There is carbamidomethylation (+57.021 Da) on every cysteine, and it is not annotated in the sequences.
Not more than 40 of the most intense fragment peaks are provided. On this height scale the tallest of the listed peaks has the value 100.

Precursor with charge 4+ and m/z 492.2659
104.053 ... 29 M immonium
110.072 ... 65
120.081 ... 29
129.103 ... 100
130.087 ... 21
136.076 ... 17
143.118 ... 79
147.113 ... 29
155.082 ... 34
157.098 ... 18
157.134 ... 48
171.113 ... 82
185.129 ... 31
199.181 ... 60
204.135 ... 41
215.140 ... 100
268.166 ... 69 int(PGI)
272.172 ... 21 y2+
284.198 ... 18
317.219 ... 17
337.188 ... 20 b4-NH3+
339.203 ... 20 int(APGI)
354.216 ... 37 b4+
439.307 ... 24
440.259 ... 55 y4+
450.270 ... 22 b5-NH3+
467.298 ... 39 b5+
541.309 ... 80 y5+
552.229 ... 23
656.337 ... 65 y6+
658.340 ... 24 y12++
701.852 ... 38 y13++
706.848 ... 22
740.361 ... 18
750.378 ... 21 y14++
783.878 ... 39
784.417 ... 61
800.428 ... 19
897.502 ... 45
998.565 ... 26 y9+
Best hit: KAPGIPSGMETLKDTPAPR
Reliability: secure, 99%
Other contenders: nothing close
Modifications: none
Chemical formula: C85H144N24O27S
Protein: Sulfotransferase 1A1 (SULT1A1, P50225)
Protein positions: 85-103
Taxon: Homo sapiens
Residues whose order the peaks leave open: K1-G4, G8-E10, T11-K13, P16-A17, P18-R19

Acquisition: The sample was taken from Homo sapiens. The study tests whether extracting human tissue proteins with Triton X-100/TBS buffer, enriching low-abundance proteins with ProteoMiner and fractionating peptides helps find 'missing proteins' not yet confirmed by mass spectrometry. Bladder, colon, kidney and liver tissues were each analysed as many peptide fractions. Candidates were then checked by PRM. Fragmented by HCD.